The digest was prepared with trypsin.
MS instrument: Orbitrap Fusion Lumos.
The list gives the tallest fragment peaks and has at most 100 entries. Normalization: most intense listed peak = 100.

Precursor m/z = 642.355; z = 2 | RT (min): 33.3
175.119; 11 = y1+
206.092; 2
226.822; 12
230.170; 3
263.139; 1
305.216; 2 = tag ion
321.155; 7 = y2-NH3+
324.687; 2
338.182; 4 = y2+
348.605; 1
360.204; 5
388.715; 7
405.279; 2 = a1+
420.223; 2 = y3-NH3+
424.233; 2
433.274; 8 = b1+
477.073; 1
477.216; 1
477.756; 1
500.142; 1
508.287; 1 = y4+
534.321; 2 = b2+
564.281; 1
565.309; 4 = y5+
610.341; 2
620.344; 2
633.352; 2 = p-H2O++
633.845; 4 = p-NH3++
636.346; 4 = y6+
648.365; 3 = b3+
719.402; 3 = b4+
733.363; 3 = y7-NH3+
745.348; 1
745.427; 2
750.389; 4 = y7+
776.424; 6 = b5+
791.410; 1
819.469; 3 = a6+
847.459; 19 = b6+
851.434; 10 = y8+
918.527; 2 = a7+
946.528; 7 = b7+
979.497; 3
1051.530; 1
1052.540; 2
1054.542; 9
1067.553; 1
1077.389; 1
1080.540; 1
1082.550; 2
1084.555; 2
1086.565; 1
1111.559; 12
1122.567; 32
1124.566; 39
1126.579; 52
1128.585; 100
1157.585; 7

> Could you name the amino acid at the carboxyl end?
Arginine (R)

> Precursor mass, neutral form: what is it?
Computed: 1282.695 Da. Method: (m/z − 1.00728) × 2.

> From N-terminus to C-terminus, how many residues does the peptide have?
A total of 9 residues.

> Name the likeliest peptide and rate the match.
[TMTpro]-QTNAGAVYR (confidence 0.99)

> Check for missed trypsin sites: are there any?
Zero.

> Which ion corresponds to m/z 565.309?
The peak at m/z 565.309 is the ion y5+, which here means the last 5 residues (GAVYR), charge 1+.